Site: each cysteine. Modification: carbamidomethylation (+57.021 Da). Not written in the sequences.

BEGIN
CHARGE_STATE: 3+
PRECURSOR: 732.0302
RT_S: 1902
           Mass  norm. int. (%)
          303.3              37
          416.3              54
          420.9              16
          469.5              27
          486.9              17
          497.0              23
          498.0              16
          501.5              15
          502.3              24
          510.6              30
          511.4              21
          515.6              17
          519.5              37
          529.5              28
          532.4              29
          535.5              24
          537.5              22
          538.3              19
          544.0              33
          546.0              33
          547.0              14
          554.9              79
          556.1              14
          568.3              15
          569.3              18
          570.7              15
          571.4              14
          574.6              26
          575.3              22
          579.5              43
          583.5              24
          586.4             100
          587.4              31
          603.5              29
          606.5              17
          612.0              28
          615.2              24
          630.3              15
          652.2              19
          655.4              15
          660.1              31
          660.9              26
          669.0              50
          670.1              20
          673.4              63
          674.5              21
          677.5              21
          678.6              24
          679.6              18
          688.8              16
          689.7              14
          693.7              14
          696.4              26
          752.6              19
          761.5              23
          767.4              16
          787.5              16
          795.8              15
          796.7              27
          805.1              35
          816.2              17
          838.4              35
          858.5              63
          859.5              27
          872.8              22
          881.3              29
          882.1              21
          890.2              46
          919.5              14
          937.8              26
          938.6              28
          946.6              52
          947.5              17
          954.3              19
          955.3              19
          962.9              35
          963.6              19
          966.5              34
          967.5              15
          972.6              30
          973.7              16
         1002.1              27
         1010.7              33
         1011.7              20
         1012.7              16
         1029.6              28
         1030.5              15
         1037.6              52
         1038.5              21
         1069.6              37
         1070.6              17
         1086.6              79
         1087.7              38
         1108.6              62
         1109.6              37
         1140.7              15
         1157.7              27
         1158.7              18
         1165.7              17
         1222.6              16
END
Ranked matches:
1. GNVSSHQQQAAGGNQGSGLIQR, 0.99
Modified residues: none; Theoretical neutral mass: 2193.0635 Da; Precursor mass error: +2.4 ppm; Share of listed intensity explained: 56%; Protein match: Uncharacterized protein (mhp493, Q600G2); Residues: 1375-1396
Annotated peaks:
* 303.3 = y2
* 416.3 = y3
* 486.9 = y9(2+)
* 519.5 = b10(2+)
* 529.5 = y4
* 544.0 = y11(2+)
* 554.9 = b11(2+)
* 569.3 = y5-NH3
* 579.5 = y12(2+)
* 583.5 = b12(2+)
* 586.4 = y5
* 587.4 = y5 13C
* 612.0 = b13(2+)
* 615.2 = y13(2+)
* 655.4 = y6-H2O
* 669.0 = b14(2+)
* 673.4 = y6
* 674.5 = y6 13C
* 761.5 = b16(2+)
* 805.1 = b17(2+)
* 838.4 = b8
* 858.5 = y8
* 859.5 = y8 13C
* 890.2 = b19(2+)
* 946.6 = b20(2+)
* 962.9 = y19(2+)
* 966.5 = b9
* 967.5 = b9 13C
* 972.6 = y9
* 973.7 = y9 13C
* 1010.7 = b21(2+)
* 1029.6 = y10
* 1030.5 = y10 13C
* 1037.6 = b10
* 1038.5 = b10 13C
* 1086.6 = y11
* 1087.7 = y11 13C
* 1108.6 = b11
* 1109.6 = b11 13C
* 1157.7 = y12
* 1158.7 = y12 13C
* 1222.6 = b13

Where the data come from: Species listed for the study: Mesomycoplasma hyopneumoniae 232 and Mycoplasma feriruminatoris. Sample conditions: strain: 232; material: cells; medium: Hayflick medium without glucose with 0.5% sodium pyruvate; time: 48 h growth. Proteins were proteolysed with trypsin. Acquisition: CID on LTQ Orbitrap Velos. MS2 resolution: low (0.5 m/z tolerance).